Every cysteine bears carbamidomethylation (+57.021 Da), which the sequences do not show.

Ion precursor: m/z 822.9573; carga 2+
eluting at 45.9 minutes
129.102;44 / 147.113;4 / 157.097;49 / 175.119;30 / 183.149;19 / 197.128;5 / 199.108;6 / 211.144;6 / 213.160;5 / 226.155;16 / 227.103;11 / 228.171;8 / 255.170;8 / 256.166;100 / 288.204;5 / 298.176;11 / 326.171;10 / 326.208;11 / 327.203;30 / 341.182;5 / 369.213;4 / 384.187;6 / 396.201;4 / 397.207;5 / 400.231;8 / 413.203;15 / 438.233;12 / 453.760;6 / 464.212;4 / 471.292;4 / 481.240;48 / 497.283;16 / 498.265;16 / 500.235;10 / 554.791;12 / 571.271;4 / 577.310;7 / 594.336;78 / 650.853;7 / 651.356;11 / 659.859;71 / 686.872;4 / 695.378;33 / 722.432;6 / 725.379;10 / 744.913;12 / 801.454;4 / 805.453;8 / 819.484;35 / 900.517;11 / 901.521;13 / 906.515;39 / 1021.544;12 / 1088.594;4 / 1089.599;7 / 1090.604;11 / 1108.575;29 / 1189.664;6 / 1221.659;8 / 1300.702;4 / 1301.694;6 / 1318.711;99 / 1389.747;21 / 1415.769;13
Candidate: [Carbamyl]-IVAPISDSPKPPPQR
Confidence: almost certain, 99%
Calculated monoisotopic mass: 1643.8995 Da | Precursor mass error: +0.3 ppm | Intensity explained: 77% | Cleavages seen: 13 of 14 | Source protein: 6-phosphogluconolactonase (PGLS, O95336) | Organism: Homo sapiens | Neutral mass: 1643.900 Da | Residues the ladder does not order: P13-Q14
Peak identities:
129.102;44 "a1" / 147.113;4 "n/a" / 157.097;49 "b1" / 175.119;30 "y1" / 183.149;19 "internal-PI-CO" / 197.128;5 "n/a" / 199.108;6 "n/a" / 211.144;6 "internal-PI" / 213.160;5 "n/a" / 226.155;16 "internal-PK" / 227.103;11 "n/a" / 228.171;8 "a2" / 255.170;8 "n/a" / 256.166;100 "b2" / 288.204;5 "n/a" / 298.176;11 "internal-PIS" / 326.171;10 "n/a" / 326.208;11 "n/a" / 327.203;30 "b3" / 341.182;5 "n/a" / 369.213;4 "internal-APIS" / 384.187;6 "n/a" / 396.201;4 "n/a" / 397.207;5 "n/a" / 400.231;8 "y3" / 413.203;15 "internal-PISD" / 438.233;12 "n/a" / 453.760;6 "y8^2+" / 464.212;4 "n/a" / 471.292;4 "n/a" / 481.240;48 "n/a" / 497.283;16 "y4" / 498.265;16 "n/a" / 500.235;10 "internal-PISDS" / 554.791;12 "y10^2+" / 571.271;4 "n/a" / 577.310;7 "y5-NH3" / 594.336;78 "y5" / 650.853;7 "y12-H2O^2+" / 651.356;11 "y12-H2O^2+ M+1" / 659.859;71 "y12^2+" / 686.872;4 "n/a" / 695.378;33 "y13^2+" / 722.432;6 "y6" / 725.379;10 "n/a" / 744.913;12 "y14^2+" / 801.454;4 "n/a" / 805.453;8 "n/a" / 819.484;35 "y7" / 900.517;11 "n/a" / 901.521;13 "n/a" / 906.515;39 "y8" / 1021.544;12 "y9" / 1088.594;4 "n/a" / 1089.599;7 "n/a" / 1090.604;11 "n/a" / 1108.575;29 "y10" / 1189.664;6 "n/a" / 1221.659;8 "y11" / 1300.702;4 "y12-H2O" / 1301.694;6 "y12-NH3" / 1318.711;99 "y12" / 1389.747;21 "y13" / 1415.769;13 "n/a"

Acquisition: The specimen is from Homo sapiens. The sample: clinical group: histologically normal; time: fetal; material: ovary; extract: basic reversed-phase peptide fractionation; method: basic reversed-phase fractionation, LTQ Orbitrap Elite; fraction: 07. enzyme=trypsin. Spectra were acquired by HCD fragmentation.